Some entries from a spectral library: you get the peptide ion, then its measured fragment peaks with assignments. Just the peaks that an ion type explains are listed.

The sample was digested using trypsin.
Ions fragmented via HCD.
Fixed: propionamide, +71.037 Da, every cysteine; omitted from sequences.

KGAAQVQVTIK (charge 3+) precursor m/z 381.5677
• 84.045=541 "imm(Q-NH3)"
• 84.081=451 "imm(K-NH3)"
• 86.097=999 "imm(L/I)"
• 101.071=232 "imm(Q)"
• 120.081=331 "b3-H2O++"
• 129.066=90 "internal-GA"
• 129.102=500 "y1-H2O"
• 130.086=146 "y1-NH3"
• 147.113=324 "y1"
• 173.129=71 "internal-VT-CO"
• 183.113=135 "internal-VT-H2O"
• 201.124=75 "internal-VT"
• 228.134=67 "internal-QV"
• 260.197=99 "y2"
• 328.198=193 "b4"
• 361.245=111 "y3"
• 439.228=137 "b5-NH3"
• 456.257=182 "b5"
• 460.312=125 "y4"
• 555.325=70 "b6"
• 571.345=153 "y5-NH3"
• 588.371=72 "y5"
Confidence: 0.99

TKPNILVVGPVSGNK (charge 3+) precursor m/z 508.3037
• 127.086=124 "internal-GP-CO"
• 129.102=420 "y1-H2O"
• 147.113=72 "y1"
• 155.082=185 "internal-GP"
• 169.133=190 "internal-PV-CO"
• 185.164=86 "internal-LV-CO"
• 197.128=65 "internal-PV"
• 212.103=277 "internal-PN"
• 213.159=51 "internal-LV"
• 230.150=122 "b2"
• 244.130=52 "y2-NH3"
• 254.150=74 "internal-VGP"
• 261.155=101 "y2"
• 318.177=186 "y3"
• 325.187=391 "internal-PNI"
• 405.209=569 "y4"
• 438.269=206 "internal-PNIL"
• 441.243=51 "b4"
• 504.278=195 "y5"
• 526.336=49 "a5"
• 537.342=175 "internal-PNILV"
• 554.328=464 "b5"
• 584.300=51 "y6-NH3"
• 594.364=53 "b12-H2O++"
• 601.328=484 "y6"
• 650.390=54 "b6-NH3"
• 658.351=999 "y7"
• 667.412=309 "b6"
• 757.420=422 "y8"
• 766.479=340 "b7"
• 856.488=197 "y9"
Confidence: 0.99

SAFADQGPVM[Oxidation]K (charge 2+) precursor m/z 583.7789
• 84.081=69 "imm(K-NH3)"
• 120.081=999 "imm(F)"
• 129.102=101 "y1-H2O"
• 130.087=50 "y1-NH3"
• 131.082=261 "a2"
• 147.112=98 "y1"
• 159.076=134 "b2"
• 191.117=183 "internal-AF-CO"
• 219.112=149 "internal-AF"
• 244.093=64 "internal-DQ"
• 294.147=101 "y2"
• 306.145=203 "b3"
• 334.141=52 "internal-FAD"
• 483.292=87 "y5-CH4SO"
• 490.269=85 "y4"
• 547.290=229 "y5"
• 658.325=84 "y6-NH3"
• 675.352=63 "y6"
• 726.376=140 "y7-CH4SO"
• 790.376=192 "y7"
• 797.411=141 "y8-CH4SO"
• 861.412=172 "y8"
• 944.480=47 "y9-CH4SO"
Confidence: 0.99